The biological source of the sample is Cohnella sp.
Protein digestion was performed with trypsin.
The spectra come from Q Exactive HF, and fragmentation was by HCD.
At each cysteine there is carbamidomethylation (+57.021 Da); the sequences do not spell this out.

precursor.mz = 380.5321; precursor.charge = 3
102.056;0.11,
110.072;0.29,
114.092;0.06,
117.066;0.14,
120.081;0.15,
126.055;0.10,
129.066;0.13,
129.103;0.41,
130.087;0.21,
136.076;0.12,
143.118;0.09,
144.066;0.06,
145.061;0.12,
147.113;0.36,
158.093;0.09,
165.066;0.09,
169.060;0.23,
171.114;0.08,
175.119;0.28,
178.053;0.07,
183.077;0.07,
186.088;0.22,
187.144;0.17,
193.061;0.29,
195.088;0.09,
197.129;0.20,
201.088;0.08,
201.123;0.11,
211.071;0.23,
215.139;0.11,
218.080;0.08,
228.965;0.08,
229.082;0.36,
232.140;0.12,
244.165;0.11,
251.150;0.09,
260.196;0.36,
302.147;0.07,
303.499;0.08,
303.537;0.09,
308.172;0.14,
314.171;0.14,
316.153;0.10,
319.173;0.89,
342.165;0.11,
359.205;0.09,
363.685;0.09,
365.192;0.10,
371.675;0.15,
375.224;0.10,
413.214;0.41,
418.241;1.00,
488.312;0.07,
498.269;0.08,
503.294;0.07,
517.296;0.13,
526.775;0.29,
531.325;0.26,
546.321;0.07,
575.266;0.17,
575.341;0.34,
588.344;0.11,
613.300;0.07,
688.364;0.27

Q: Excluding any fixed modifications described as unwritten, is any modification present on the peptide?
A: No, none.

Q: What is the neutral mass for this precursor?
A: 1138.574 Da, where the mass equals 3 times (m/z − 1.00728).

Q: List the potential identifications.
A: SGGLHLSESPR - 0.98

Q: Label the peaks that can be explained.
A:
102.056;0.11 [imm(E)],
110.072;0.29 [imm(H)],
114.092;0.06 [?],
117.066;0.14 [a2],
120.081;0.15 [?],
126.055;0.10 [?],
129.066;0.13 [?],
129.103;0.41 [?],
130.087;0.21 [?],
136.076;0.12 [?],
143.118;0.09 [?],
144.066;0.06 [?],
145.061;0.12 [b2],
147.113;0.36 [?],
158.093;0.09 [y1-NH3],
165.066;0.09 [?],
169.060;0.23 [?],
171.114;0.08 [?],
175.119;0.28 [y1],
178.053;0.07 [?],
183.077;0.07 [?],
186.088;0.22 [?],
187.144;0.17 [?],
193.061;0.29 [?],
195.088;0.09 [?],
197.129;0.20 [?],
201.088;0.08 [?],
201.123;0.11 [?],
211.071;0.23 [?],
215.139;0.11 [?],
218.080;0.08 [?],
228.965;0.08 [?],
229.082;0.36 [?],
232.140;0.12 [?],
244.165;0.11 [?],
251.150;0.09 [?],
260.196;0.36 [?],
302.147;0.07 [?],
303.499;0.08 [?],
303.537;0.09 [?],
308.172;0.14 [?],
314.171;0.14 [?],
316.153;0.10 [?],
319.173;0.89 [?],
342.165;0.11 [?],
359.205;0.09 [y3],
363.685;0.09 [?],
365.192;0.10 [?],
371.675;0.15 [?],
375.224;0.10 [?],
413.214;0.41 [y7^2+],
418.241;1.00 [?],
488.312;0.07 [?],
498.269;0.08 [y9^2+],
503.294;0.07 [?],
517.296;0.13 [?],
526.775;0.29 [y10^2+],
531.325;0.26 [?],
546.321;0.07 [?],
575.266;0.17 [?],
575.341;0.34 [?],
588.344;0.11 [?],
613.300;0.07 [?],
688.364;0.27 [y6]

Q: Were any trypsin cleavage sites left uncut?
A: Count: 0.

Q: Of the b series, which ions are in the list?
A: b2.

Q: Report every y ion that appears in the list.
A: y1, y3, y6, y7, y9 and y10.

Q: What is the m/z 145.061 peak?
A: The identity of the m/z 145.061 peak is b2: the first 2 residues (SG), charge 1+.